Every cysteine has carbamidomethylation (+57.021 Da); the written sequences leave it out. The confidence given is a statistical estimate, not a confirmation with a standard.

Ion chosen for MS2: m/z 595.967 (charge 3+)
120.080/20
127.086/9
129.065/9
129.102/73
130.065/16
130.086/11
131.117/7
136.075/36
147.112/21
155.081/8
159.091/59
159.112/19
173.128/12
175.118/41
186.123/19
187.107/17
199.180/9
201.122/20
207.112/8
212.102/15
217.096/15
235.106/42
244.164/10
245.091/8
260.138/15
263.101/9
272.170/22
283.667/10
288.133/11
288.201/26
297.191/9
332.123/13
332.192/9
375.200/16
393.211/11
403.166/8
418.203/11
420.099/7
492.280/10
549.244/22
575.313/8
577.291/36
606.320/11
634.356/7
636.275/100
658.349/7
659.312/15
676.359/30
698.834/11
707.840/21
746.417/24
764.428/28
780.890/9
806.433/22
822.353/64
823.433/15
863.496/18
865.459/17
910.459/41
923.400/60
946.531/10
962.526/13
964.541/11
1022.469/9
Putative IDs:
  VSGKPPPTVTWSMNER (very strong, 99%)
Modified residues: none
Monoisotopic mass: 1784.8880 Da
Backbone bonds with an ion: 12 of 15
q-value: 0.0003
From protein: Titin (Ttn, A2ASS6)
Position in protein: 18337-18352
Cleavage: one end was not made by the enzyme
Residues the ladder does not order: V1-S2, G3-K4, N14-E15
Ions assigned: {"159.091": "immonium W", "159.112": "a2", "173.128": "int. TV-CO", "175.118": "y1", "186.123": "int. GK", "187.107": "b2", "201.122": "int. TV", "260.138": "int. TW-CO", "283.667": "b6++", "288.133": "int. TW", "332.192": "b7++", "393.211": "int. PPPT", "403.166": "y6-NH3++", "418.203": "y3", "492.280": "int. PPPTV", "549.244": "y4", "636.275": "y5", "659.312": "y11++", "698.834": "y12-H2O++", "707.840": "y12++", "746.417": "b8-H2O", "764.428": "b8", "822.353": "y6", "863.496": "b9", "923.400": "y7", "946.531": "b10-H2O", "964.541": "b10", "1022.469": "y8"}

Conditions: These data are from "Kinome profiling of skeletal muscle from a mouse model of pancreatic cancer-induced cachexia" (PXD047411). Sample origin: Mus musculus. The study examines how pancreatic cancer-induced cachexia changes the active kinome of skeletal muscle. Mice received orthotopic pancreatic cancer cells or a sham surgery. Quadriceps muscle was collected when tumour-bearing mice showed cachexia and was profiled by kinase inhibitor bead enrichment and LC-MS/MS. The sample: strain: C57BL/6J; material: quadriceps muscle; extract: multiplexed kinase inhibitor bead enrichment. For digestion, trypsin was used. Recorded with HCD fragmentation (instrument: Q Exactive HF).